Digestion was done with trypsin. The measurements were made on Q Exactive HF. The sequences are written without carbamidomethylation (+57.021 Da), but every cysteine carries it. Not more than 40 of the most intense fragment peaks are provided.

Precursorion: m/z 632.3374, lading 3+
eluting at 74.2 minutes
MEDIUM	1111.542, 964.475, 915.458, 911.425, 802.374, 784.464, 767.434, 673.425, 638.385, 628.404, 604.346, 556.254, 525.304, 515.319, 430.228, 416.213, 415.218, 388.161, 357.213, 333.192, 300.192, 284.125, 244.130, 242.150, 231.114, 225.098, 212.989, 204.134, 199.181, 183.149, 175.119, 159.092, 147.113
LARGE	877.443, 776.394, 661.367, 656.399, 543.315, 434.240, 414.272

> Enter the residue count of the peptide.
Its length is 17 residues.

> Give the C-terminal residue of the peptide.
Lysine (K)

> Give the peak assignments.
147.11 -> y1 +K, 333.19 -> y2 +W, 434.24 -> y3 +T, 604.35 -> y5 +GI, 661.37 -> y6 +G, 776.39 -> y7 +N[+0.9840], 877.44 -> y8 +T, 964.48 -> y9 +S, 1111.54 -> y10 +F, 244.13 -> b2 +KD, 430.23 -> b4 +SV, 543.32 -> b5 +L, 656.40 -> b6 +L, 784.46 -> b7 +Q, 525.30 -> b5-18, 638.39 -> b6-18, 767.43 -> b7-17, 515.32 -> a5, 628.40 -> a6, 242.15 -> internal LQ, 300.19 -> internal SVL, 415.22 -> internal DSVL, 159.09 -> imm. W

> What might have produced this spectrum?
* KDSVLLQFSTN[+0.9840]GGITWK | 99%

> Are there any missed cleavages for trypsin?
1 altogether: after K1.

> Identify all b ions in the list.
b2, b4, b5, b6 and b7.

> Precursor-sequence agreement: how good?
The deviation from the calculated m/z of 632.3352 is +3.6 ppm.